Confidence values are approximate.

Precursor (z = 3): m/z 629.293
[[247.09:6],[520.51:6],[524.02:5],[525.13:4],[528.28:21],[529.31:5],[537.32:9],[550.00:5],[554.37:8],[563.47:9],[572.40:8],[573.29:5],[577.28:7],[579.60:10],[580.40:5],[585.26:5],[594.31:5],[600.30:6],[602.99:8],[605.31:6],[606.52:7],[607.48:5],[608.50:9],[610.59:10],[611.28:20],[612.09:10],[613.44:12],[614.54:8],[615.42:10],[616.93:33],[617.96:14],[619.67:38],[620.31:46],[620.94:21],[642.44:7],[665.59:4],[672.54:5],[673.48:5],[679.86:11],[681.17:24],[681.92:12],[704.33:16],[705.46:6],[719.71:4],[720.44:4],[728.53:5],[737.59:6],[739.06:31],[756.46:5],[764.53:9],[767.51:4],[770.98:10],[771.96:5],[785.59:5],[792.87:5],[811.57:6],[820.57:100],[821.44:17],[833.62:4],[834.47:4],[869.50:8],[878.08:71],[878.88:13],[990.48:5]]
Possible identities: {"MDYDESFDKLNPINGK": 0.99}
Mods: none
Formula: C82H124N20O29S
Matched intensity: 39%
Cleavages seen: 8 of 15
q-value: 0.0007
Neutral mass: 1884.857 Da
Residues whose order the peaks leave open: S6-L10, I13-K16
Ions assigned: 528.28: y5 | 642.44: y6 +N | 616.93: y11++ | 681.17: y12++ +E | 739.06: y13++ +D | 820.57: y14++ +Y | 878.08: y15++ +D | 247.09: b2 +MD | 679.86: b11++ | 728.53: b12++ +P | 529.31: y5 iso1

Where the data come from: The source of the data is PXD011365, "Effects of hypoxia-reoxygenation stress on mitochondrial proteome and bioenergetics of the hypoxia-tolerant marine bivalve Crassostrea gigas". In terms of species, the sample is from Magallana gigas. Sample details: material: gill mitochondria; extract: phosphoprotein-enriched mitochondrial proteins. The proteins underwent trypsin digestion. Fragment m/z values are accurate only to about 0.5.